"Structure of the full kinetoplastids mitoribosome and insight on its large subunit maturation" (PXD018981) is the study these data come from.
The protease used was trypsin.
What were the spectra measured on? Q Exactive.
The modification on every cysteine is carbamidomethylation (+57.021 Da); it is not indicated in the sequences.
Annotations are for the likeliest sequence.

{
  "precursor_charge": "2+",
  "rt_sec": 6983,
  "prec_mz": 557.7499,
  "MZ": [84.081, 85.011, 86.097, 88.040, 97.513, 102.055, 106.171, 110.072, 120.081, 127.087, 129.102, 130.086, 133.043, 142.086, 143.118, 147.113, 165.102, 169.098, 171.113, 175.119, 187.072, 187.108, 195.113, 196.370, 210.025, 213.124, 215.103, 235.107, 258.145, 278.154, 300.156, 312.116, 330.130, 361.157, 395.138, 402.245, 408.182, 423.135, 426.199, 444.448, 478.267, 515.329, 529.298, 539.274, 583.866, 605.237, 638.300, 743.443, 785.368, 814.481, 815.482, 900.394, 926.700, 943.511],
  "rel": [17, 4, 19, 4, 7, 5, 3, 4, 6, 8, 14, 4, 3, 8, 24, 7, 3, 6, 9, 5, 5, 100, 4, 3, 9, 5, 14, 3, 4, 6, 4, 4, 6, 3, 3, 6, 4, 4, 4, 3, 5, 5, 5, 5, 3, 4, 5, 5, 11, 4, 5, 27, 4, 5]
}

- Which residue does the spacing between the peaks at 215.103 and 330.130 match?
  The residue matching the gap of 115.027 is aspartate (D), residue mass 115.027.

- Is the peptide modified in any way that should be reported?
  No, none.

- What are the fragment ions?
  147.113 y1 +K, 278.154 y2 +M, 478.267 y4 +SL, 638.300 y5 +C, 785.368 y6 +F, 900.394 y7 +D, 215.103 b2 +DV, 330.130 b3 +D, 129.102 y1-H2O, 130.086 y1-NH3, 312.116 b3-H2O, 88.040 a1, 187.108 a2, 361.157 internal-CSL, 395.138 internal-FCS, 423.135 internal-DFC, 84.081 immonium K-NH3, 86.097 immonium L/I, 120.081 immonium F, 133.043 immonium C(cam)

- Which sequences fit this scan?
  #1 DVDFCSLMK [99%]

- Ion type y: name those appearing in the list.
  y1, y2, y4, y5, y6 and y7.

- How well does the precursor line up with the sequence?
  The error is +1.6 ppm relative to the theoretical m/z of 557.7490.

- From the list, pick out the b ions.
  b2 and b3.